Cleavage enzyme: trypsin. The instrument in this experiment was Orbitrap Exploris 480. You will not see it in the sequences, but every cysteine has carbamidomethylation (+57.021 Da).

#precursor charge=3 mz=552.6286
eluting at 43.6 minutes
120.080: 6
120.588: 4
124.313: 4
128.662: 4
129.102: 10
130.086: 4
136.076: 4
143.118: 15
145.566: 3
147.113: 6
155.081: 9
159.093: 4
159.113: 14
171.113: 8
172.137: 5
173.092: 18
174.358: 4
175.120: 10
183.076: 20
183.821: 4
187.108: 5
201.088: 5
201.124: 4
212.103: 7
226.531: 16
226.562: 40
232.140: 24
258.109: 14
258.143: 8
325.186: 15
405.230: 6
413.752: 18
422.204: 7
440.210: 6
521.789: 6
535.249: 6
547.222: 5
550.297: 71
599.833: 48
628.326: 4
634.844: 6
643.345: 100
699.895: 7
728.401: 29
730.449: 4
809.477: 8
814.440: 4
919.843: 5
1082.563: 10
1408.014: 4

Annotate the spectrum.
y1 +R: 175.12
y2 +G: 232.14
y7^2+: 413.75
y9^2+ +SE: 521.79
y10^2+ +G: 550.30
y11^2+ +V: 599.83
y12^2+ +S: 643.35
y13^2+ +L: 699.90
y14^2+ +G: 728.40
b2 +EA: 201.09
b3 +G: 258.11
y7-NH3: 809.48
y7-NH3^2+: 405.23
y10-NH3: 1082.56
y12-NH3^2+: 634.84
b2-H2O: 183.08
b5-H2O: 440.21
a2: 173.09
int GL-CO: 143.12
int SV-CO: 159.11
int GL: 171.11
int SV: 187.11
int LS: 201.12
int GLS: 258.14

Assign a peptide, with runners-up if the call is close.
EAGLSVGSEPLRVEGR - 99%

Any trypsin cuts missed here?
1, on the C-terminal side of R12.

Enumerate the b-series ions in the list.
b2 and b3.

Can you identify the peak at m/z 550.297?
m/z 550.297 is identified as y10^2+, representing the last 10 residues (GSEPLRVEGR), charge 2+.